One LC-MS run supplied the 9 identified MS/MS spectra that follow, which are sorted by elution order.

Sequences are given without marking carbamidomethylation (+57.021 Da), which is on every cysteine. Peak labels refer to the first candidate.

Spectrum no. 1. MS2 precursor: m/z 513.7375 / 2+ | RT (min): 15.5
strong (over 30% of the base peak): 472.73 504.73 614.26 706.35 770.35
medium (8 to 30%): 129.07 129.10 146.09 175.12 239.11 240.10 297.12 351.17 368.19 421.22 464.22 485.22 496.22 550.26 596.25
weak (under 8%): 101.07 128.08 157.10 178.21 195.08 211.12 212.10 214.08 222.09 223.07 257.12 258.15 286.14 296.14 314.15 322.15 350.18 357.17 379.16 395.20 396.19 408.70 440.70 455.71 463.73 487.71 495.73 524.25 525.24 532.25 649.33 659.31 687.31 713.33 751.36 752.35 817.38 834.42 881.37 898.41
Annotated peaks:
101.07  a1
129.10  internal GV-CO
157.10  internal GV
175.12  y1
239.11  b2-H2O
240.10  b2-NH3
257.12  b2
258.15  y2-CH4SO
286.14  internal GVE
296.14  b3-H2O
297.12  b3-NH3
314.15  b3
322.15  y2
357.17  y5^2
395.20  b4-H2O
396.19  b4-NH3
421.22  y3-CH4SO
440.70  y7-H2O^2
485.22  y3
504.73  prec-H2O^2
524.25  b5-H2O
550.26  y4-CH4SO
596.25  y4-H2O
614.26  y4
649.33  y5-CH4SO
687.31  b6-H2O
706.35  y6-CH4SO
713.33  y5
770.35  y6
881.37  y7-NH3
898.41  y7
Proposed peptide: QQGVEYM[Oxidation]R
Match confidence: near certain, 99%
Could also be: -
Precursor error: +0.4 ppm
Intensity explained: 67%

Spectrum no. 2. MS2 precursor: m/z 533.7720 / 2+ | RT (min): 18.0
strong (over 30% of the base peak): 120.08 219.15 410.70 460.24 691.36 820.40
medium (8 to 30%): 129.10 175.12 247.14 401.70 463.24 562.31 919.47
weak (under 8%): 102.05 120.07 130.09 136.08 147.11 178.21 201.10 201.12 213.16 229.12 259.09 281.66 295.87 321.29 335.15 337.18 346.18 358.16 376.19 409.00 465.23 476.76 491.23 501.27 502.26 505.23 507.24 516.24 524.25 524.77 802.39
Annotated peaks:
102.05  immonium E
120.08  immonium F
175.12  y1
201.12  internal VE-CO
219.15  a2
229.12  internal VE
247.14  b2
259.09  internal EE
281.66  y4^2
335.15  y2
337.18  y5-H2O^2
346.18  y5^2
358.16  internal VEE
376.19  b3
401.70  y6-H2O^2
410.70  y6^2
460.24  y7^2
463.24  y3
505.23  b4
524.77  prec-H2O^2
562.31  y4
691.36  y5
802.39  y6-H2O
820.40  y6
919.47  y7
Proposed peptide: FVEEVKCR
Match confidence: very likely, 95%
Could also be: -
Precursor error: +1.6 ppm
Intensity explained: 90%

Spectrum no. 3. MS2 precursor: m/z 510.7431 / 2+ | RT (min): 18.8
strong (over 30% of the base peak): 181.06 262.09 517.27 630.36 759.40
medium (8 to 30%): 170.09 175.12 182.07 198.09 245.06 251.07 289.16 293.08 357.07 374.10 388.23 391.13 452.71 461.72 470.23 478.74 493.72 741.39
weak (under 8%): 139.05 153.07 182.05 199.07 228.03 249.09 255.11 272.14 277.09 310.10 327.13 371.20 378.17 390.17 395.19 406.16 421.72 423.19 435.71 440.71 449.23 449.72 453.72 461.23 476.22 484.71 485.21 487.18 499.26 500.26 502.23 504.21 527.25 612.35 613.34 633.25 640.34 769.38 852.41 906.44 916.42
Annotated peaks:
175.12  y1
198.09  b2-CH4SO
245.06  b2-NH3
249.09  internal M[Oxidation]E-CO
262.09  b2
272.14  y2-NH3
277.09  internal M[Oxidation]E
289.16  y2
327.13  b3-CH4SO
371.20  y3-NH3
374.10  b3-NH3
388.23  y3
390.17  internal M[Oxidation]EI
391.13  b3
421.72  y7-CH4SO^2
453.72  y7^2
476.22  a4
478.74  prec-CH4SO^2
487.18  b4-NH3
499.26  y4-H2O
502.23  prec-NH3^2
504.21  b4
517.27  y4
612.35  y5-H2O
630.36  y5
633.25  b5
741.39  y6-H2O
759.40  y6
906.44  y7
Proposed peptide: NM[Oxidation]EIEVNR
Match confidence: near certain, 99%
Could also be: -
Precursor error: +1.0 ppm
Intensity explained: 68%

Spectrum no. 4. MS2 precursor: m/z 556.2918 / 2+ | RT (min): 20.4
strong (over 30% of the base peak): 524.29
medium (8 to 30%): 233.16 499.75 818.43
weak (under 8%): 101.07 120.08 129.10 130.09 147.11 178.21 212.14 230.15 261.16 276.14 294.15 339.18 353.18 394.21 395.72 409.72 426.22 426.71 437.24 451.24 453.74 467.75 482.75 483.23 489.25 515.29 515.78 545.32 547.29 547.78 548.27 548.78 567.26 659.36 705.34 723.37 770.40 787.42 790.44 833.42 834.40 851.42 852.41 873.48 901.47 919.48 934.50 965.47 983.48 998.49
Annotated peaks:
101.07  immonium Q
120.08  immonium F
129.10  y1-H2O
130.09  y1-NH3
147.11  y1
230.15  y2-CH4SO
233.16  a2
261.16  b2
276.14  y2-H2O
294.15  y2
353.18  b5^2
394.21  y6-CH4SO^2
409.72  b6^2
426.22  y6^2
467.75  y7-CH4SO^2
483.23  b7^2
499.75  y7^2
524.29  prec-CH4SO^2
545.32  b4
547.29  prec-H2O^2
547.78  prec-NH3^2
567.26  y4
705.34  b5
723.37  y5
787.42  y6-CH4SO
790.44  a6
818.43  b6
834.40  y6-NH3
851.42  y6
901.47  b7-CH4SO
934.50  y7-CH4SO
965.47  b7
998.49  y7
Proposed peptide: LFQRCLM[Oxidation]K
Match confidence: near certain, 99%
Could also be: -
Precursor error: +1.1 ppm
Intensity explained: 83%

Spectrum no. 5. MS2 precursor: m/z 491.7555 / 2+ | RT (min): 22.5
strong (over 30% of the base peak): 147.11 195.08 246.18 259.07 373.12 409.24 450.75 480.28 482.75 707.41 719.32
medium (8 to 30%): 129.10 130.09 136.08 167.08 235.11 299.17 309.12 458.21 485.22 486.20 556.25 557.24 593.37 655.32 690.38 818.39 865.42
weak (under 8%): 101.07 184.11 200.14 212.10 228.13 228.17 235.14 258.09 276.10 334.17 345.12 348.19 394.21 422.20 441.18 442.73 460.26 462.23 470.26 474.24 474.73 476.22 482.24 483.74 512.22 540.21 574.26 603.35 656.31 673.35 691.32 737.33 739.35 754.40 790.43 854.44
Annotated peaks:
101.07  a1
129.10  y1-H2O
130.09  y1-NH3
136.08  immonium Y
147.11  y1
200.14  internal NL-CO
212.10  b2-CH4SO
228.13  internal NL
228.17  y2-H2O
235.11  internal AY
246.18  y2
258.09  b2-H2O
259.07  b2-NH3
276.10  b2
299.17  internal NLA
334.17  internal AYV
348.19  internal LAY
373.12  b3-NH3
409.24  y3
462.23  internal NLAY
480.28  y4
482.75  prec-H2O^2
485.22  b4-H2O
486.20  b4-NH3
556.25  b5-H2O
557.24  b5-NH3
574.26  b5
593.37  y5
690.38  y6-NH3
707.41  y6
719.32  b6-H2O
737.33  b6
818.39  b7-H2O
854.44  y7
Proposed peptide: QM[Oxidation]NLAYVK
Match confidence: near certain, 99%
Could also be: -
Precursor error: +1.1 ppm
Intensity explained: 76%

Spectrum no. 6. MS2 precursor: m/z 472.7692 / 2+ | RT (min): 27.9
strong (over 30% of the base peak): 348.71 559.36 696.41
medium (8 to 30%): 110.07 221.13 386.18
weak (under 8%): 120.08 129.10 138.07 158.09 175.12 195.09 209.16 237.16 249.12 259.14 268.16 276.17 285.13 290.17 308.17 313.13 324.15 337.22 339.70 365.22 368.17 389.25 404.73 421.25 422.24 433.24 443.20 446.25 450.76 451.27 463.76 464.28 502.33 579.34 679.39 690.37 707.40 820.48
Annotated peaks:
110.07  immonium H
120.08  immonium F
158.09  y1-NH3
175.12  y1
195.09  internal HG
221.13  a2
249.12  b2
259.14  y2-NH3
276.17  y2
285.13  internal FH
308.17  internal HGL
339.70  y6-H2O^2
348.71  y6^2
368.17  b3-H2O
386.18  b3
389.25  y3
421.25  internal HGLL
422.24  y7^2
443.20  b4
463.76  prec-H2O^2
502.33  y4
559.36  y5
679.39  y6-NH3
696.41  y6
Proposed peptide: TFHGLLTR
Match confidence: near certain, 99%
Could also be: -
Precursor error: -0.1 ppm
Intensity explained: 87%

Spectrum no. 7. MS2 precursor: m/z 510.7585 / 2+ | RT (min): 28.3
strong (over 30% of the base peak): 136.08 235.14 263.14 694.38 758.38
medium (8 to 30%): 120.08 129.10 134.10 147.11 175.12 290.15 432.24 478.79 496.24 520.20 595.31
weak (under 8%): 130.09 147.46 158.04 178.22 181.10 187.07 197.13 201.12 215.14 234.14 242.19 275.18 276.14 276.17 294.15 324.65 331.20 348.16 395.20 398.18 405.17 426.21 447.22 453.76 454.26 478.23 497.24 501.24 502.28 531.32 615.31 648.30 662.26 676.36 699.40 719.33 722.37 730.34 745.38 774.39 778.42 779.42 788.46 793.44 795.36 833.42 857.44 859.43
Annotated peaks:
129.10  y1-H2O
130.09  y1-NH3
136.08  immonium Y
147.11  y1
201.12  internal VT
235.14  a2
263.14  b2
276.14  y2-H2O
294.15  y2
331.20  y3-CH4SO
395.20  y3
426.21  b3
432.24  y4-CH4SO
478.23  y4-H2O
496.24  y4
531.32  y5-CH4SO
595.31  y5
694.38  y6-CH4SO
758.38  y6
793.44  y7-CH4SO
857.44  y7
Proposed peptide: YVYVTTM[Oxidation]K
Match confidence: near certain, 99%
Could also be: -
Precursor error: +2.6 ppm
Intensity explained: 70%

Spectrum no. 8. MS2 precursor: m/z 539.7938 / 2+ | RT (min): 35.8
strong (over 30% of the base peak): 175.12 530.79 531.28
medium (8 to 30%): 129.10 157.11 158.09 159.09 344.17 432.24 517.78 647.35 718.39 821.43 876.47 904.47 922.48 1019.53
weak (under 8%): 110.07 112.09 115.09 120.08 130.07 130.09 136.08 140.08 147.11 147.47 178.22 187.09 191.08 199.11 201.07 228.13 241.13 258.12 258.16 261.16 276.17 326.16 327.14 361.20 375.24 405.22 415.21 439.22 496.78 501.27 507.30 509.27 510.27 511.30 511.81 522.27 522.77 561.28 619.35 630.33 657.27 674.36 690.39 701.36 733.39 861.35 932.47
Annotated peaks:
112.09  immonium R-NH3
120.08  immonium F
157.11  y1-H2O
158.09  y1-NH3
159.09  immonium W
175.12  y1
241.13  b2-NH3
258.12  internal AW
258.16  b2
261.16  internal FL
344.17  y2-NH3
361.20  y2
405.22  b3
415.21  y3-NH3
432.24  y3
530.79  prec-H2O^2
531.28  prec-NH3^2
561.28  y4
619.35  a5
647.35  b5
674.36  y5
690.39  a6
701.36  b6-NH3
718.39  b6
821.43  y6
876.47  a7
904.47  b7
922.48  y7
Proposed peptide: RTFLEAWR
Match confidence: near certain, 99%
Could also be: -
Precursor error: +1.0 ppm
Intensity explained: 75%

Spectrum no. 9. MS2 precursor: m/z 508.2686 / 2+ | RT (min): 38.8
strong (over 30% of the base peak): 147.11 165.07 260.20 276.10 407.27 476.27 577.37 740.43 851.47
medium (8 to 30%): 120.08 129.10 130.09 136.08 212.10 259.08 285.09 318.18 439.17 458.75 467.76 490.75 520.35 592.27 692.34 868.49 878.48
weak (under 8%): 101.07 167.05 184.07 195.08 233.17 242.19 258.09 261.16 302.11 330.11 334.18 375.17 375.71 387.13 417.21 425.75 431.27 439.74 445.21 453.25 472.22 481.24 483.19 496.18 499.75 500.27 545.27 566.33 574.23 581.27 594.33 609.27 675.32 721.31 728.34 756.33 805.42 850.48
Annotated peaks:
101.07  immonium Q
120.08  immonium F
129.10  y1-H2O
130.09  y1-NH3
136.08  immonium Y
147.11  y1
212.10  b2-CH4SO
233.17  internal LF-CO
242.19  y2-H2O
258.09  b2-H2O
259.08  b2-NH3
260.20  y2
261.16  internal LF
276.10  b2
318.18  internal GLF
334.18  internal YGL
375.17  b3-CH4SO
407.27  y3
431.27  internal GLFL
439.17  b3
476.27  prec-CH4SO^2
481.24  internal YGLF
496.18  b4
499.75  prec-NH3^2
520.35  y4
545.27  b5-CH4SO
577.37  y5
581.27  a5
609.27  b5
692.34  b6-CH4SO
728.34  a6
740.43  y6
756.33  b6
805.42  b7-CH4SO
851.47  y7-NH3
868.49  y7
Proposed peptide: M[Oxidation]QYGLFLK
Match confidence: near certain, 99%
Could also be: -
Precursor error: +1.8 ppm
Intensity explained: 73%

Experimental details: Conditions of this sample: run type: standard; material: synthetic tryptic peptide pool. Acquisition: HCD on Orbitrap Fusion ETD. The peptides are synthetic standards.